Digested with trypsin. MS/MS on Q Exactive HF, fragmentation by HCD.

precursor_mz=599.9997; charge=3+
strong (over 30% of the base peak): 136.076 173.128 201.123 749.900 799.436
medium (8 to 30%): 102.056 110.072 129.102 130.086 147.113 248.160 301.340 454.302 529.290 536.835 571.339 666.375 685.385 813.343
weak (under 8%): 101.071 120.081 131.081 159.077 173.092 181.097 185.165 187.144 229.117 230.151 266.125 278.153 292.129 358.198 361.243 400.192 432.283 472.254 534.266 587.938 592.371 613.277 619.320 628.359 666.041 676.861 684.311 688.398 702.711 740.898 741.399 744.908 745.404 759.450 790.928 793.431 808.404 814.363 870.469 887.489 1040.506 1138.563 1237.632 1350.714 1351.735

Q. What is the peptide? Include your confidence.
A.
1. SLVENNPRTGNLAALTK - 99%

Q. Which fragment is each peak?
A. a2 173.128, y15^2 799.436, b2 201.123, y14^2 749.900, y1 147.113, y1-H2O 129.102, y2 248.160, y13^2 685.385, y1-NH3 130.086, y11^2 571.339, imm E 102.056, y3 361.243, int. VE 229.117, int. TG-CO 131.081, y13-NH3^2 676.861, y12^2 628.359, int. TG 159.077, y4 432.283, y2-H2O 230.151, y15-NH3^2 790.928, y14-H2O^2 740.898, y13-H2O 1351.735

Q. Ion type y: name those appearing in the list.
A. y1, y2, y3, y4, y11, y12, y13, y14 and y15.

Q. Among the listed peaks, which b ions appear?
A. b2.

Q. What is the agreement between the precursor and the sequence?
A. Calculated m/z: 599.9988; error: +1.6 ppm.

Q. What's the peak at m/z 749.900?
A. That peak, m/z 749.900, is y14^2: the last 14 residues (ENNPRTGNLAALTK), charge 2+.